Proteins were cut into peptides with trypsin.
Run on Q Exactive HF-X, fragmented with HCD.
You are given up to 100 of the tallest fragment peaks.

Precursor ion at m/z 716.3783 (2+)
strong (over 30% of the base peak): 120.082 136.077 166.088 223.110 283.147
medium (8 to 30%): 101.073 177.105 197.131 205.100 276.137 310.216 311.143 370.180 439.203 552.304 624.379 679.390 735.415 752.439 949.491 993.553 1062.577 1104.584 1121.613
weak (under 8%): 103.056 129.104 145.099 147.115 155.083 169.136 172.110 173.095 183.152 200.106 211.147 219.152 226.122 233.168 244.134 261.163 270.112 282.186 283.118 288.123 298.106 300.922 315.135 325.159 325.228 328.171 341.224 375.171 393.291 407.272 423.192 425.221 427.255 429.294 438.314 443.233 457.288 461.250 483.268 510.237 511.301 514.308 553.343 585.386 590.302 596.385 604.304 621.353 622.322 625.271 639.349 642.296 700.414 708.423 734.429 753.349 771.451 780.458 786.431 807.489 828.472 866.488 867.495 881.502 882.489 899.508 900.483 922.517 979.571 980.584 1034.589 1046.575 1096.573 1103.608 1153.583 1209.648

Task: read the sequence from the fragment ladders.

The precursor sits at m/z 716.3783 with charge 2+, so the neutral mass is 1430.742 Da.

With water plus a proton (19.018) as the starting point, the y ladder from the C-terminus reads:
y1 166.088: +147.070 = F
y2 223.110: +57.022 = G
y3 370.180: +147.070 = F
y4 483.268: +113.088 = L/I
y6 679.390: +196.122 = a mass that would fit P + V
y7 807.489: +128.099 = K
y8 922.517: +115.028 = D
y9 993.553: +71.036 = A
y10 1121.613: +128.060 = Q
From the final y ion to the whole peptide (MH+): 310.14 = a mass that would fit F + Y

b-ion series, N-terminus onward, starting at 1.007 (a proton):
b2 311.143: +310.136 = a mass that would fit F + Y
b3 439.203: +128.060 = Q
b4 510.237: +71.034 = A
b5 625.271: +115.034 = D
b(n) 949.491: +324.220 = a gap, not read here
b(n) 1062.577: +113.086 = L/I
b(n) 1209.648: +147.071 = F
Gap between the last b ion and the whole peptide (MH+, less water): 204.09 = a mass that would fit F + G

Partial sequence: [310.136 Da]QADK[196.122 Da]LFGF. L is written for L/I.

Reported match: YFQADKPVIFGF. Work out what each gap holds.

310.136 Da is YF, whose residues add up to 310.132.
196.122 Da is PV, whose residues add up to 196.121.
Whole peptide: calculated 1430.723 Da, measured 1430.742.

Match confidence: 0.99
What each peak is: immonium F at 120.082 | a2 at 283.147 | y2 at 223.110 | immonium Y at 136.077 | y1 at 166.088 | y2-H2O at 205.100 | immonium Q at 101.073 | b2 at 311.143 | y3 at 370.180 | b9 at 1062.577 | y9 at 993.553 | b3 at 439.203 | y10-NH3 at 1104.584 | y6 at 679.390 | b8 at 949.491 | internal PVI at 310.216 | y10-H2O(2+) at 552.304 | internal FQ at 276.137 | y10 at 1121.613 | internal PV at 197.131 | internal KPVI at 438.314 | y8 at 922.517 | internal IF-CO at 233.168 | internal IF at 261.163 | b5 at 625.271 | internal PVIF at 457.288 | b4 at 510.237 | internal QAD at 315.135 | internal PV-CO at 169.136 | y7 at 807.489 | internal QA at 200.106 | y10-H2O at 1103.608 | b10 at 1209.648 | y4 at 483.268 | internal DK at 244.134 | internal PVIFG at 514.308 | internal QADK at 443.233 | internal KPV at 325.228 | internal QA-CO at 172.110